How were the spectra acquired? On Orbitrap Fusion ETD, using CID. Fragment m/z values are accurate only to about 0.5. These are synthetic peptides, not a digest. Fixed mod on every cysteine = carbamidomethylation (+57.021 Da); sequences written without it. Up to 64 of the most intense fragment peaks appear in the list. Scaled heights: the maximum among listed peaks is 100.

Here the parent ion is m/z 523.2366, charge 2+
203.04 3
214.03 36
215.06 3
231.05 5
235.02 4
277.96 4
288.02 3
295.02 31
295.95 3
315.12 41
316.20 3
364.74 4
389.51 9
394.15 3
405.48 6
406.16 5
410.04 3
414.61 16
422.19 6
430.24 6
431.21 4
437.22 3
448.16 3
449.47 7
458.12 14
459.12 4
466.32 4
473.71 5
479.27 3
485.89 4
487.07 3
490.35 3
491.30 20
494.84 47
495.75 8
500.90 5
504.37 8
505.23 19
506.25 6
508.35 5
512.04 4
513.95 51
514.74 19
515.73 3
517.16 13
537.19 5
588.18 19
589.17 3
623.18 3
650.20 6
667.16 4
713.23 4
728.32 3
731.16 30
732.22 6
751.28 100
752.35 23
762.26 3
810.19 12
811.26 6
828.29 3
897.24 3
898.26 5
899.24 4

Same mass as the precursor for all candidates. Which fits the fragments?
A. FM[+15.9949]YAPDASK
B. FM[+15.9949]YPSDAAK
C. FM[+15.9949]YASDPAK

The peptide is FM[+15.9949]YASDPAK (C).

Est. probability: 0.99
Ion assignments:
y3 315.12
y5 517.16
y6 588.18
y7 751.28
y8 898.26
b2 295.02
b3 458.12
b6 731.16
b7 828.29
b6-H2O 713.23
b7-H2O 810.19
prec-H2O 2+ 513.95
b3 iso1 459.12
y6 iso1 589.17
b6 iso1 732.22
y7 iso1 752.35
b7-H2O iso1 811.26